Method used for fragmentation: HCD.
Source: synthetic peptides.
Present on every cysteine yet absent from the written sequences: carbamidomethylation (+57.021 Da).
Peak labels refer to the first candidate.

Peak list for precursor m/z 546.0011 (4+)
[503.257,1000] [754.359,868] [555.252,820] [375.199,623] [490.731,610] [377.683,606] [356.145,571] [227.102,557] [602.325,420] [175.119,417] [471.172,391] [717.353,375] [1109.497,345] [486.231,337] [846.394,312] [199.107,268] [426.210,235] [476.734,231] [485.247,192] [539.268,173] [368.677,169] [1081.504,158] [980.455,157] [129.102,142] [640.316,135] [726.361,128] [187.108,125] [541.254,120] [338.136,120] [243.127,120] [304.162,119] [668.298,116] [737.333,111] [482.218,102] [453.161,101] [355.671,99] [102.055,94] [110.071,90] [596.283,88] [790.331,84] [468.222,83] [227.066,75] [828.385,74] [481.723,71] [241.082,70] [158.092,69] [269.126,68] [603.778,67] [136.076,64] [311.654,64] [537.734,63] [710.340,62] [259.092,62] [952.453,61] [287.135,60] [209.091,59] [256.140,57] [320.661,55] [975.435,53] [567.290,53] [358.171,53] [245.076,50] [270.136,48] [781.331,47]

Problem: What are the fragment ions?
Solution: y1 +R 175.119, y2 +E 304.162, y3 +A 375.199, y4 +Q 503.257, y5 +V 602.325, y6 +D 717.353, y7 +E 846.394, y8 +E 975.435, b5 539.268, b5++ 270.136, b6 +T 640.316, b6++ 320.661, b7 +N 754.359, b7++ 377.683, b8++ +P 426.210, b9 +E 980.455, b9++ 490.731, b10 +E 1109.497, b10++ 555.252, b11++ +P 603.778, b12++ +E 668.298, b14++ +ED 790.331, y1-NH3 158.092, y2-NH3 287.135, y3-NH3 358.171, y4-H2O 485.247, y4-NH3 486.231, y4-H2O++ 243.127, y7-H2O 828.385, b6-H2O++ 311.654, b7-NH3 737.333, b7-H2O++ 368.677, b9-H2O++ 481.723, b9-NH3++ 482.218, b14-H2O++ 781.331, a7 726.361, a9 952.453, a10 1081.504, internal-PE-CO 199.107, internal-PE-H2O 209.091, internal-ED-H2O 227.066, internal-PE 227.102, internal-EE-H2O 241.082, internal-ED 245.076, internal-EE 259.092, internal-PEE-H2O 338.136, internal-PEE 356.145, internal-PEED 471.172, immonium E 102.055, immonium H 110.071

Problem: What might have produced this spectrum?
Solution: SRGTHTNPEEPEEDVQAER (prob. 99%)

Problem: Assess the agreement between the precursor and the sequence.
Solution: Calc. m/z 546.0005, error +1.0 ppm.

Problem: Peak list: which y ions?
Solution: y1, y2, y3, y4, y5, y6, y7 and y8.

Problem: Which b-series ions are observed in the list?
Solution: b5, b6, b7, b8, b9, b10, b11, b12 and b14.